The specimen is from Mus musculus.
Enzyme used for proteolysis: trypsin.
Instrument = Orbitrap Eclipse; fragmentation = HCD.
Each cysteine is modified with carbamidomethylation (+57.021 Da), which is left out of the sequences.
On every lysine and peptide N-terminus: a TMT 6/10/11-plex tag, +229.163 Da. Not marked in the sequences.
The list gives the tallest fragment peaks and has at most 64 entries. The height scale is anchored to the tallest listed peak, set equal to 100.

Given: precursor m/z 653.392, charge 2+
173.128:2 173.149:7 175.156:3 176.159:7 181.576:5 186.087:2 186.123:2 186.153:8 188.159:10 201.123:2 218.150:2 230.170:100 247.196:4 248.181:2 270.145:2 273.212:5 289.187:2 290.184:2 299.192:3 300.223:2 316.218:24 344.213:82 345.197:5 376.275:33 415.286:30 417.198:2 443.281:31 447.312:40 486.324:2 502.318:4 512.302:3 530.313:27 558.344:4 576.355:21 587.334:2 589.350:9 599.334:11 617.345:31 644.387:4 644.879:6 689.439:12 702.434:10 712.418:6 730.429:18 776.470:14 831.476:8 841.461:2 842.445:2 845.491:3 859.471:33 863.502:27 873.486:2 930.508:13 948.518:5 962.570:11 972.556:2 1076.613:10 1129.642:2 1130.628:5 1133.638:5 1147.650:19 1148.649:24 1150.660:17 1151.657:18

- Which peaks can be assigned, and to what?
  m/z 376.28: y(1) +K
m/z 447.31: y(2) +A
m/z 576.36: y(3) +E
m/z 689.44: y(4) +L
m/z 776.47: y(5) +S
m/z 863.50: y(6) +S
m/z 962.57: y(7) +V
m/z 344.21: b(1) +N
m/z 443.28: b(2) +V
m/z 530.31: b(3) +S
m/z 617.35: b(4) +S
m/z 730.43: b(5) +L
m/z 859.47: b(6) +E
m/z 930.51: b(7) +A
m/z 558.34: y(3)-H2O
m/z 845.49: y(6)-H2O
m/z 512.30: b(3)-H2O
m/z 599.33: b(4)-H2O
m/z 712.42: b(5)-H2O
m/z 841.46: b(6)-H2O
m/z 842.45: b(6)-NH3
m/z 316.22: a(1)
m/z 415.29: a(2)
m/z 502.32: a(3)
m/z 589.35: a(4)
m/z 702.43: a(5)
m/z 831.48: a(6)
m/z 644.39: prec-H2O++
m/z 644.88: prec-NH3++
m/z 173.13: SL-CO internal
m/z 201.12: SL internal
m/z 417.20: SSLE internal
m/z 230.17: intact tag

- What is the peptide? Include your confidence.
  #1 NVSSLEAK: 99%